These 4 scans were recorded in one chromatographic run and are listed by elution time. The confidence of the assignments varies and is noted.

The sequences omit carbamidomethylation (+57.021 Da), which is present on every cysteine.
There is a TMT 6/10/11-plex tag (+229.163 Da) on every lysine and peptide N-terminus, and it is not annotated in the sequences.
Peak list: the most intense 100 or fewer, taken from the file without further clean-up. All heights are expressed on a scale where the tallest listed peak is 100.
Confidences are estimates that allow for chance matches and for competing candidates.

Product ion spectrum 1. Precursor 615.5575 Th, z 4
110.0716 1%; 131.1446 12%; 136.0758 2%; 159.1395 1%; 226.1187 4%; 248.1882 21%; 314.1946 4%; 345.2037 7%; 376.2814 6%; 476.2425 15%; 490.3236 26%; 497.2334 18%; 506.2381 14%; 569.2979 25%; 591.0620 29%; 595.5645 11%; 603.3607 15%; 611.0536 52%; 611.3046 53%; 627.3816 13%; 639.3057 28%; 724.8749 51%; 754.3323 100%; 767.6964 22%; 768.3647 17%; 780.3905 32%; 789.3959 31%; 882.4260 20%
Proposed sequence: DMYDKEYY[+79.9663]SVHNK
Estimated probability: 0.45
Other possibilities: DMYDKEY[+79.9663]YSVHNK - 0.40; DMYDKEYYS[+79.9663]VHNK - 0.10
Positional isomers that this scan does not fully resolve.
From protein: Hepatocyte growth factor receptor (MET, P08581)
Taxon: Homo sapiens
Peak assignments for the first candidate:
ion	m/z
y1 +K	376.2814
y2 +N	490.3236
y3 +H	627.3816
y3^2+	314.1946
y9^3+	569.2979
b1 +D	345.2037
b2 +M	476.2425
b3 +Y	639.3057
b4 +D	754.3323
parent-H3PO4^4+	591.0620
parent-H2O^4+	611.0536
parent-NH3^4+	611.3046
imm(H)	110.0716
imm(Y)	136.0758
tag reporter	131.1446

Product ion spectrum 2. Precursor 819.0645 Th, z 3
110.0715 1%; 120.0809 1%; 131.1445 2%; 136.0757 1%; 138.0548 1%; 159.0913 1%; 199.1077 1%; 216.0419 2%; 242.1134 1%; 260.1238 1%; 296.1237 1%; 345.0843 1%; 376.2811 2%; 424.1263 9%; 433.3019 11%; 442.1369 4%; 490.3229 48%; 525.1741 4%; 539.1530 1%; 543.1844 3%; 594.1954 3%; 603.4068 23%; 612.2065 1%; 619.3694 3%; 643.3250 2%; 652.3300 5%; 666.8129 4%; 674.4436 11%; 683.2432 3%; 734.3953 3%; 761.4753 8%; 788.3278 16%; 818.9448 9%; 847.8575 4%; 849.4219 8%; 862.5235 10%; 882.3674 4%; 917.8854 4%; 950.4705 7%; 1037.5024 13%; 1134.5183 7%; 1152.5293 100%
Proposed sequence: FLEDDTSDPTY[+79.9663]TSALGGK
Estimated probability: 0.65
Other possibilities: FLEDDTSDPT[+79.9663]YTSALGGK - 0.30
Positional isomers that this scan does not fully resolve.
From protein: Ephrin type-B receptor 2 (EPHB2, P29323)
Taxon: Homo sapiens
Peak assignments for the first candidate:
ion	m/z
y1 +K	376.2811
y2 +G	433.3019
y4 +LG	603.4068
y5 +A	674.4436
y6 +S	761.4753
y7 +T	862.5235
y10^2+ +PTY[+79.9663]	652.3300
b2 +FL	490.3229
b3 +E	619.3694
b4 +D	734.3953
b5 +D	849.4219
b6 +T	950.4705
b7 +S	1037.5024
b8 +D	1152.5293
y10-H2O^2+	643.3250
b8-H2O	1134.5183
internal PT	199.1077
internal TSA-H2O	242.1134
internal TSA	260.1238
internal TY[+79.9663]	345.0843
internal PTY[+79.9663]-H2O	424.1263
internal PTY[+79.9663]	442.1369
internal PTY[+79.9663]T	543.1844
imm(F)	120.0809
imm(Y)	136.0757
imm(Y(ph))	216.0419
tag reporter	131.1445

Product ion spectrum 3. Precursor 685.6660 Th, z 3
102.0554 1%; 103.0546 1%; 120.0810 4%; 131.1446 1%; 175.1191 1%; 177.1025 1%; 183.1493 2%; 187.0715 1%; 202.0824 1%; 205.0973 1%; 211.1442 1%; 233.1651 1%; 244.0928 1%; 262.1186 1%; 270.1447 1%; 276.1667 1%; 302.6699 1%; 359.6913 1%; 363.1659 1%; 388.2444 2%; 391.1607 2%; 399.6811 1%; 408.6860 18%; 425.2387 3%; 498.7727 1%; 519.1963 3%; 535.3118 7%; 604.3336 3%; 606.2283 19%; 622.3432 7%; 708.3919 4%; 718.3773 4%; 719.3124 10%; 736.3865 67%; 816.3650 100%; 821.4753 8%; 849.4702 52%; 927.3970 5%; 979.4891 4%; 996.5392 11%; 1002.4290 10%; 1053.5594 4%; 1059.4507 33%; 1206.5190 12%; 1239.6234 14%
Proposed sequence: SAFSNLFGGEPLSY[+79.9663]TR
Estimated probability: 0.99
Other possibilities: none
Modified residues: phosphorylation on Y14
Calculated monoisotopic mass: 2053.9713 Da
Error: +2.4 ppm
Bond coverage: 13 of 15
From protein: Transferrin receptor protein 1 (TFRC, P02786)
Taxon: Homo sapiens
Peak assignments:
ion	m/z
y1 +R	175.1191
y2 +T	276.1667
y3 +Y[+79.9663]	519.1963
y4 +S	606.2283
y5 +L	719.3124
y6 +P	816.3650
y6^2+	408.6860
y8 +GE	1002.4290
y9 +G	1059.4507
y10 +F	1206.5190
b2 +SA	388.2444
b3 +F	535.3118
b4 +S	622.3432
b5 +N	736.3865
b6 +L	849.4702
b7 +F	996.5392
b8 +G	1053.5594
b10 +GE	1239.6234
y6-H2O^2+	399.6811
y7-H2O	927.3970
b4-H2O	604.3336
b5-H2O	718.3773
a5	708.3919
a6	821.4753
internal FG-CO	177.1025
internal PL-CO	183.1493
internal GE	187.0715
internal SN	202.0824
internal FG	205.0973
internal PL	211.1442
internal GGE	244.0928
internal FGG	262.1186
internal FGGE	391.1607
imm(E)	102.0554
imm(F)	120.0810
tag reporter	131.1446

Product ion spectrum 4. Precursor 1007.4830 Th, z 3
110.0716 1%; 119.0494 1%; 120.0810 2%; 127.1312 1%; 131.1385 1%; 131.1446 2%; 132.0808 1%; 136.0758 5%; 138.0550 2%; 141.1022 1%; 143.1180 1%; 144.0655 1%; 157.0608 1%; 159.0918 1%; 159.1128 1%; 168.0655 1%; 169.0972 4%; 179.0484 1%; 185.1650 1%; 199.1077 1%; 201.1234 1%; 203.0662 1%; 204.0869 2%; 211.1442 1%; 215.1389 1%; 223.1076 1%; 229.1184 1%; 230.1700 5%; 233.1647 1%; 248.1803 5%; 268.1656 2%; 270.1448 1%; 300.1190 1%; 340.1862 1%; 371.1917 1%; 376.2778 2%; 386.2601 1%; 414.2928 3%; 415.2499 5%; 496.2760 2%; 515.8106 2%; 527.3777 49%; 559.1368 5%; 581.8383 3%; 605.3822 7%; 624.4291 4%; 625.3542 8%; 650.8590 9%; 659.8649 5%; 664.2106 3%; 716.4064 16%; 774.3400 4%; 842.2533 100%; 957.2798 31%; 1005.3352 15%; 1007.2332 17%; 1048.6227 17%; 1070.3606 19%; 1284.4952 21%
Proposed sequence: LALPPPTENSSLSSITLLDPGEHY[+79.9663]C
Estimated probability: 0.90
Other possibilities: none
Modified residues: phosphorylation on Y24
Calculated monoisotopic mass: 3019.4453 Da
Error: -6.0 ppm
Bond coverage: 10 of 24
From protein: Oncostatin-M-specific receptor subunit beta (OSMR, Q99650)
Taxon: Homo sapiens
Peak assignments:
ion	m/z
y1 +C	179.0484
y3 +HY[+79.9663]	559.1368
y6 +PGE	842.2533
y7 +D	957.2798
y8 +L	1070.3606
y10 +TL	1284.4952
b2 +LA	414.2928
b3 +L	527.3777
b4 +P	624.4291
b8	1048.6227
internal PT	199.1077
internal SL	201.1234
internal LP	211.1442
internal IT	215.1389
internal LD	229.1184
internal PGEHY[+79.9663]	664.2106
imm(H)	110.0716
imm(Y)	136.0758
tag ion	230.1700
tag reporter	127.1312
tag reporter	131.1385
tag reporter	131.1446

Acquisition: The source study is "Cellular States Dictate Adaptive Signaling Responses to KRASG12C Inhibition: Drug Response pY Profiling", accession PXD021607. The sample derives from Homo sapiens. The study asks how KRAS G12C mutant lung cancer cell lines adapt their signaling after short-term treatment with the covalent KRAS G12C inhibitor ARS-1620. Phosphotyrosine peptides from untreated and treated cell lines were enriched, TMT-multiplexed and profiled to compare signaling between epithelial and mesenchymal subtypes. Cells lysed in denaturing buffer, reduced/alkylated, trypsin digested, desalted; anti-phosphotyrosine (pY-1000) immunoprecipitation, TMT labelling, IMAC enrichment; nanoLC-MS/MS on Q Exactive HF-X with TMT quantification. The sample: material: KRAS G12C lung cancer cell lines; genotype: KRAS G12C; extract: phosphotyrosine peptide enrichment (anti-pY-1000 and IMAC). The peptides result from digestion with trypsin.